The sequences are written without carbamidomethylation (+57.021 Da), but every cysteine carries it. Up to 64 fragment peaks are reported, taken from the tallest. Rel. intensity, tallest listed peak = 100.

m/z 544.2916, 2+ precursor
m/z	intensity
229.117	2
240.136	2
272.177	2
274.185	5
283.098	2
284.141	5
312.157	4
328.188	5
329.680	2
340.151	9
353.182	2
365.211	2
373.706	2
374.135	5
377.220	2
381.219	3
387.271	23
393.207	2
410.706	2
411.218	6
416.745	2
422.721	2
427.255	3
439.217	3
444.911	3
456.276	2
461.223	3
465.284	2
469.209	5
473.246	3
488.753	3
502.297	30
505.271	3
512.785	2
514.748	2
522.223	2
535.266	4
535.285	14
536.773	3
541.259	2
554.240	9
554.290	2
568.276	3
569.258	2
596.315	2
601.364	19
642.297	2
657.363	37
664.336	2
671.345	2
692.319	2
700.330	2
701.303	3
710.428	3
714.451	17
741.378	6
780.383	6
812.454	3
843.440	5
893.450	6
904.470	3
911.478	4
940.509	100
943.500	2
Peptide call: FQ(-nh3)DLVDIVR
Probability: 0.70
Lower-ranked matches: none close
Fragment assignments:
ion	m/z
int(DL)	229.117
y2	274.185
int(DLV)	328.188
int(Q(-nh3)DL)	340.151
b3	374.135
y3	387.271
int(VDIV)	427.255
int(Q(-nh3)DLV)	439.217
b4-H2O	469.209
y4	502.297
precursor-H2O++	535.285
b5-H2O	568.276
b5-NH3	569.258
y5	601.364
b6	701.303
y6	714.451
y7-NH3	812.454
y8	940.509

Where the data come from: Taxonomy: Caulobacter vibrioides NA1000. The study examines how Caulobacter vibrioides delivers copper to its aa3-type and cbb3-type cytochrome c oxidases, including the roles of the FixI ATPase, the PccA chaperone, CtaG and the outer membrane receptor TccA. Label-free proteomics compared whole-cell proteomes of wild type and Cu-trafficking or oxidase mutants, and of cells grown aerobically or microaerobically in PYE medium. Conditions of this sample: strain: NA1000; material: whole cells. Enzymatic digestion was performed using trypsin. Acquired on timsTOF Pro.